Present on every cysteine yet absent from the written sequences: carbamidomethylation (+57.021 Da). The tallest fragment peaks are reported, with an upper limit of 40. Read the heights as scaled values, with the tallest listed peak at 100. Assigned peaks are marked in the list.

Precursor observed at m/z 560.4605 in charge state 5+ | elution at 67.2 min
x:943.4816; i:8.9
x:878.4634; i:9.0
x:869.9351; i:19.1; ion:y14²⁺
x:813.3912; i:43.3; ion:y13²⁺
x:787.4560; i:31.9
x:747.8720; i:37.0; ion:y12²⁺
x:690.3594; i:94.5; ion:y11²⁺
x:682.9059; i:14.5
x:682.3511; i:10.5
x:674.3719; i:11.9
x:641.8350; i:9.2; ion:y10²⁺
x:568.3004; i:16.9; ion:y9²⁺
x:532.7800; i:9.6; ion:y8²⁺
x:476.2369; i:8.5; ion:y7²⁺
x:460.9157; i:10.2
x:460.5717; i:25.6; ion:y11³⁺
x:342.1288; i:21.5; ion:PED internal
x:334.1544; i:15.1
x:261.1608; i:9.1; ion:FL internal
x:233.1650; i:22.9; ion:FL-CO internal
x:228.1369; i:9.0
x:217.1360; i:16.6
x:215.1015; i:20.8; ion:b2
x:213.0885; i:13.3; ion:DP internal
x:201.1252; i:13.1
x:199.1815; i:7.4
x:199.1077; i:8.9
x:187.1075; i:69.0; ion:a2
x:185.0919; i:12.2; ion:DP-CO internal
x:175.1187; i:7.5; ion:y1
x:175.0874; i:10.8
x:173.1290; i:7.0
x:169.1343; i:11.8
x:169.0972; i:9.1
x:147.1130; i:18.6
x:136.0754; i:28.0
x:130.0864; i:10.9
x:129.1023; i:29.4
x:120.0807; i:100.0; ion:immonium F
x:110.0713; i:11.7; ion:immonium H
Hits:
  DVEPEDPMFLMDPFAIHRQHMSR - near certain, 99%
Modified residues: none; Molecular formula: C122H184N34O36S3; Precursor mass error: -4.0 ppm; Intensity explained: 65%; Cleavages seen: 10 of 22

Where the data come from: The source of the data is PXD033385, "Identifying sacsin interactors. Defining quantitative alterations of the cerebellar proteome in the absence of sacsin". Species listed for the study: Homo sapiens and Mus musculus. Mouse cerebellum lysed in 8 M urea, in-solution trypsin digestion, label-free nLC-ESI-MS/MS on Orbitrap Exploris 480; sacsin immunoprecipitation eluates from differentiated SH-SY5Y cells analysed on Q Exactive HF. Sample conditions: strain: C57BL/6; material: cerebellum; genotype: wild type; extract: whole tissue lysate (8 M urea); method: Orbitrap Exploris 480. Protein digestion was performed with trypsin. Frag. method: HCD.